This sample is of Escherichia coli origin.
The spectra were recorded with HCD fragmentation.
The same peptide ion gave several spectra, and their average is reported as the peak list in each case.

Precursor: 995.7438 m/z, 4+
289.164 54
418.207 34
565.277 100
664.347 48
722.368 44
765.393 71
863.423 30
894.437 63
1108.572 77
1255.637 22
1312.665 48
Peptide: TAPHPAFPTDM(ox)QAQFTLLNLVAEGTGFITETVFENR
Estimated probability: 90%
Formula: C179H271N45O56S
Bonds covered: 10 of 35
Order not fixed by the main ion series: T1-F7, P8-T25, I28-T29, N35-R36
Fragment matches: [(289.164, "y(2)"), (418.207, "y(3)"), (565.277, "y(4)"), (664.347, "y(5)"), (765.393, "y(6)"), (894.437, "y(7)"), (1108.572, "y(9)"), (1255.637, "y(10)"), (1312.665, "y(11)"), (722.368, "b(7)")]